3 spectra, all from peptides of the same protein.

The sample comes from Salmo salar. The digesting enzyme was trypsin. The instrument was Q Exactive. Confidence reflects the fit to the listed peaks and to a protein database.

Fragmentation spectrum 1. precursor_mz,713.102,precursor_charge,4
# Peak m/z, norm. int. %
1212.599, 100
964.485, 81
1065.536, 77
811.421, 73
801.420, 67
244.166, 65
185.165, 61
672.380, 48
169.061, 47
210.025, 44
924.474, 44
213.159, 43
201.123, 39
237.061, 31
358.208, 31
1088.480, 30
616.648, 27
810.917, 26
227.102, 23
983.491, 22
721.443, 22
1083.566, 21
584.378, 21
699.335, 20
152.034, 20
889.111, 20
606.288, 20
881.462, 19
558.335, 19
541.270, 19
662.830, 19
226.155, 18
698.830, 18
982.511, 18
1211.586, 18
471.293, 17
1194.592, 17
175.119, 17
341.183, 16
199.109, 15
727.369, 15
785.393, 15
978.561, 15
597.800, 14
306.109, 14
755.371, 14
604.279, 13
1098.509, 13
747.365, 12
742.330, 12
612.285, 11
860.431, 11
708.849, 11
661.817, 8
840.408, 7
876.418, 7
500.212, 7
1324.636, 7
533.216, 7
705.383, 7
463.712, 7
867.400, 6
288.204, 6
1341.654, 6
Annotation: 244.166 (y2 +PK); 358.208 (y3 +N); 471.293 (y4 +I); 584.378 (y5 +I); 721.443 (y6 +H); 881.462 (y7 +C(cam)); 982.511 (y8 +T); 1083.566 (y9 +T); 1212.599 (y10 +E); 727.369 (y12++ +LQ); 463.712 (b8++); 698.830 (b12++); 755.371 (b13++ +L); 226.155 (y2-H2O); 341.183 (y3-NH3); 1065.536 (y9-H2O); 1194.592 (y10-H2O); 597.800 (y10-H2O++); 169.061 (b2-NH3); 708.849 (prec-NH3++++); 699.335 (b12++ iso1)
Match: GQSDC(cam)KLHLELDLQETTC(cam)HIINPK [99%]

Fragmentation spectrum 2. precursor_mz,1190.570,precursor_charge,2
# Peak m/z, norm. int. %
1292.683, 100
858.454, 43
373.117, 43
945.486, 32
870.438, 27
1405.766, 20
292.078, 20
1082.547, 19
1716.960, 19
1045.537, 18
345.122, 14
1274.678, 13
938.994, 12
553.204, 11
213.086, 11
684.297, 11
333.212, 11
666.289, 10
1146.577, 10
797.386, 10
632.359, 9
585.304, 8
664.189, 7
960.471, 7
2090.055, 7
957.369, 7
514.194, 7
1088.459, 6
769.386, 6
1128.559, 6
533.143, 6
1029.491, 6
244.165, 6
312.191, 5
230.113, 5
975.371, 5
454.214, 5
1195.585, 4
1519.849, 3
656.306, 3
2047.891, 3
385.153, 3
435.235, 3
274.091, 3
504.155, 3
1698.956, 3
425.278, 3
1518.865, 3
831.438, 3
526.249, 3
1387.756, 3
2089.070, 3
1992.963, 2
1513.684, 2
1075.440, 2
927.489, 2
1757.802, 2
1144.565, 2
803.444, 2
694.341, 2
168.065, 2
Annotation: 333.212 (y3 +SVK); 632.359 (y6 +GLE); 858.454 (y8 +PE); 945.486 (y9 +S); 1082.547 (y10 +H); 1292.683 (y12 +PL); 1405.766 (y13 +L); 1716.960 (y16 +PTL); 938.994 (y17++ +C(cam)); 2089.070 (y19 +PD); 292.078 (b2 +MC(cam)); 504.155 (b4 +PD); 664.189 (b5 +C(cam)); 975.371 (b8 +PTL); 1088.459 (b9 +L); 1274.678 (y12-H2O); 1387.756 (y13-H2O); 957.369 (b8-H2O); 213.086 (internal PD); 312.191 (internal PTL); 373.117 (internal C(cam)PD); 425.278 (internal PTLL); 435.235 (internal PLHS); 526.249 (internal PEGLE); 533.143 (internal C(cam)PDC(cam)); 684.297 (internal PDC(cam)PTL)
Match: MC(cam)PDC(cam)PTLLPLHSPEGLESVK [99%]

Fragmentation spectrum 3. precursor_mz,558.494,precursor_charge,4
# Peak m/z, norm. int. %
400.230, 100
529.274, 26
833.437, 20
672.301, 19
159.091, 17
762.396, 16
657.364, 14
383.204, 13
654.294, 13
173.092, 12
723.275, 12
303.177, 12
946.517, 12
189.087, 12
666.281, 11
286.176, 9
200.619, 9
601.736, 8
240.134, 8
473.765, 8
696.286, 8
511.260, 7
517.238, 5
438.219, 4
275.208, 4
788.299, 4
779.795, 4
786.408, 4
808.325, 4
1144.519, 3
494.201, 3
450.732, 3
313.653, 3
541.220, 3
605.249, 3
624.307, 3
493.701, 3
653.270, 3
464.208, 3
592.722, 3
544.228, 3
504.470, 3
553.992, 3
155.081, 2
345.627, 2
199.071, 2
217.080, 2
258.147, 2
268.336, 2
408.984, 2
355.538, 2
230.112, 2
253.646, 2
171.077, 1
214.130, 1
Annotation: 303.177 (y3 +GAR); 400.230 (y4 +P); 200.619 (y4++); 529.274 (y5 +E); 657.364 (y6 +K); 786.408 (y7 +E); 450.732 (y8++ +N); 1144.519 (y10 +DE); 696.286 (y12++ +SC(cam)); 672.301 (y17+++); 504.470 (y17++++); 217.080 (b2 +DT); 517.238 (b5 +SGR); 654.294 (b6 +H); 464.208 (b8++ +WS); 544.228 (b9++ +C(cam)); 601.736 (b10++ +D); 723.275 (b12++ +EN); 383.204 (y4-NH3); 511.260 (y5-H2O); 199.071 (b2-H2O); 592.722 (b10-H2O++); 189.087 (a2); 553.992 (prec-H2O++++); 155.081 (internal PG); 214.130 (internal GR); 240.134 (internal EK-H2O); 258.147 (internal EK); 438.219 (internal SGRH); 159.091 (immonium W)
Match: DTSGRHWSC(cam)DENEKEPGAR [99%]

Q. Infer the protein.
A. Alpha-2-HS-glycoprotein 1 (ahsg1, A0A1S3KKE9).

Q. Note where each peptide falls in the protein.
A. DTSGRHWSCDENEKEPGAR (28-46), GQSDCKLHLELDLQETTCHIINPK (75-98), MCPDCPTLLPLHSPEGLESVK (148-168).

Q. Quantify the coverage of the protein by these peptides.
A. A total of 64 of 397 residues (16%).